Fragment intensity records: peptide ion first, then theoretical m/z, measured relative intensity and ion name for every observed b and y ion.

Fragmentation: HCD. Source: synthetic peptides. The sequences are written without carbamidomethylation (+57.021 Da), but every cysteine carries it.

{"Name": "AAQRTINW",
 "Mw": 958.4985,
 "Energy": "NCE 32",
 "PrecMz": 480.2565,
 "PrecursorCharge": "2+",
 "ions": [[143.0815, 18, "b2"], [205.0972, 65, "y1"], [264.6481, 2, "b5++"], [271.1401, 3, "b3"], [319.1401, 19, "y2"], [378.2116, 3, "b7++"], [427.2412, 12, "b4"], [528.2889, 29, "b5"], [641.3729, 45, "b6"], [689.3729, 14, "y5"], [755.4158, 100, "b7"], [817.4315, 32, "y6"], [888.4686, 7, "y7"]]}

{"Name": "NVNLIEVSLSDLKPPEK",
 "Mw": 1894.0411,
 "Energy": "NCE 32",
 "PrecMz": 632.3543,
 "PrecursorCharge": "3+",
 "ions": [[147.1128, 6, "y1"], [187.1077, 2, "y3++"], [214.1186, 30, "b2"], [328.1616, 14, "b3"], [356.2236, 5, "y6++"], [373.2082, 5, "y3"], [441.2456, 8, "b4"], [457.2531, 4, "y8++"], [470.2609, 100, "y4"], [513.7951, 2, "y9++"], [557.3112, 7, "y10++"], [598.3559, 12, "y5"], [606.8453, 7, "y11++"], [671.3666, 11, "y12++"], [711.4399, 8, "y6"], [727.9087, 14, "y13++"], [784.4507, 4, "y14++"], [826.4669, 10, "y7"], [841.4722, 9, "y15++"], [913.4989, 31, "y8"], [1026.5830, 10, "y9"], [1113.6150, 34, "y10"], [1212.6835, 14, "y11"], [1341.7261, 17, "y12"], [1454.8101, 5, "y13"]]}

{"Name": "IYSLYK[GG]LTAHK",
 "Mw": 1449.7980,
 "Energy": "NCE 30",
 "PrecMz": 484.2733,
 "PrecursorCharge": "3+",
 "ions": [[147.1128, 18, "y1"], [277.1547, 25, "b2"], [284.1717, 22, "y2"], [355.2088, 19, "y3"], [364.1867, 14, "b3"], [406.2429, 5, "y6++"], [441.7396, 6, "b6++"], [456.2565, 39, "y4"], [487.7745, 61, "y7++"], [544.3166, 32, "y8++"], [569.3406, 50, "y5"], [584.3240, 7, "b9++"], [587.8326, 100, "y9++"], [669.3643, 68, "y10++"], [811.4785, 44, "y6"], [882.4720, 7, "b6"], [974.5418, 63, "y7"], [1087.6259, 8, "y8"], [1174.6578, 4, "y9"]]}